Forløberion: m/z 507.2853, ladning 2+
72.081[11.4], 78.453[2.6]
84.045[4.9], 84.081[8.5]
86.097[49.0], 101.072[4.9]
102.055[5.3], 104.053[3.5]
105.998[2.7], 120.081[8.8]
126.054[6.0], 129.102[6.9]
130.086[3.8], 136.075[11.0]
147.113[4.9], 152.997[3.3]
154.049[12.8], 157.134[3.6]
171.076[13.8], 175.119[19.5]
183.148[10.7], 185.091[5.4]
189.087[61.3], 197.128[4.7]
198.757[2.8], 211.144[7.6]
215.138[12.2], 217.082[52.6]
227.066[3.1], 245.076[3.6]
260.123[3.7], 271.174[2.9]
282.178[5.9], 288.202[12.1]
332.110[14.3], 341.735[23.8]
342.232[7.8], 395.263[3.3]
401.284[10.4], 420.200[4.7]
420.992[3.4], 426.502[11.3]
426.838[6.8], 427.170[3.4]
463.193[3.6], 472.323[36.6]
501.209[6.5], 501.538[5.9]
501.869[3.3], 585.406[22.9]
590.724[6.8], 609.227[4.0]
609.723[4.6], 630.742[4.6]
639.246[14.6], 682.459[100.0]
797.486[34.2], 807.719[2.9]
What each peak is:
- y1 +R, 175.119
- y2 +L, 288.202
- y3 +I, 401.284
- y4 +A, 472.323
- y5 +L, 585.406
- y6 +P, 682.459
- y6++, 341.735
- y7 +D, 797.486
- b2 +SE, 217.082
- b3 +D, 332.110
- y2-NH3, 271.174
- a2, 189.087
- int(PL-CO), 183.148
- int(PL), 211.144
- int(ED-H2O), 227.066
- int(ED), 245.076
- int(PLA), 282.178
- int(PLAI), 395.263
- immonium E-H2O, 84.045
- immonium L/I, 86.097
- immonium E, 102.055
Peptide candidates:
#1 SEDPLAILR (almost certain)
Mods: none | Formula: C44H76N12O15 | Share of listed intensity explained: 68% | Bonds covered: 7 of 8 | From protein: UDP-N-acetylmuramoyl-L-alanyl-D-glutamate--2,6-diaminopimelate ligase (murE, A0ABN3Z842)

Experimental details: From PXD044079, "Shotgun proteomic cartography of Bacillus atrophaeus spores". The sample analysed here came from Bacillus atrophaeus ATCC 9372. The sample: strain: ATCC 9372; material: spores; extract: SDS-PAGE single band, trypsin digest. The proteins were cleaved with trypsin. Instrument = Q Exactive HF.